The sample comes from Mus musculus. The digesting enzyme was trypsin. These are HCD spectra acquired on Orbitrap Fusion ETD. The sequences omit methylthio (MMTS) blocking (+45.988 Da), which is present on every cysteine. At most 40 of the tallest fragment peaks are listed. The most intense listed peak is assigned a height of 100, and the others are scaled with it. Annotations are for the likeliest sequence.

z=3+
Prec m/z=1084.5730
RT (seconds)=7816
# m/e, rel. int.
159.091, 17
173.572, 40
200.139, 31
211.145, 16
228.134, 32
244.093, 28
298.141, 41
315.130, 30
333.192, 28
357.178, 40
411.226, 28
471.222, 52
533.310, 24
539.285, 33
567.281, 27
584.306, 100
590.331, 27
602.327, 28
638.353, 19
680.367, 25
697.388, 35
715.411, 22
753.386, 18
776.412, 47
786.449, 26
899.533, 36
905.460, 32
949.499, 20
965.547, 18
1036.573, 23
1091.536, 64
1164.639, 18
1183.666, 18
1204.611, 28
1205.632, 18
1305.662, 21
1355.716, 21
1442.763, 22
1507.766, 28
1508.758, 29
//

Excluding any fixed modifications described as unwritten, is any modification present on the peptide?
None.

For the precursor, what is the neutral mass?
Applying (m/z − 1.00728) × 3 yields 3250.697 Da.

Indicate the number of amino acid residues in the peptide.
28 residues long.

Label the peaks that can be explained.
- y2, 333.19
- y4, 533.31
- y5, 590.33
- y6, 776.41
- y7, 905.46
- y8, 1091.54
- y9, 1204.61
- y10, 1305.66
- y12, 1507.77
- b2, 228.13
- b3, 357.18
- b4, 471.22
- b5, 584.31
- b6, 697.39
- b5-NH3, 567.28
- b6-NH3, 680.37
- a2, 200.14
- internal IP, 211.15
- internal EN, 244.09
- internal PAE, 298.14
- internal IPAE, 411.23
- internal PLAQE, 539.29
- internal PLAQEV, 638.35
- immonium W, 159.09
- y12 isotope, 1508.76

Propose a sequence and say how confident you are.
NIENIIPAEIPLAQEVTTTLWEWGSIWK (prob. 99%)

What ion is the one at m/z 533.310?
For m/z 533.310, the assignment is y4: the last 4 residues (SIWK), charge 1+.

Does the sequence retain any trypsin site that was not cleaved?
Count: 0.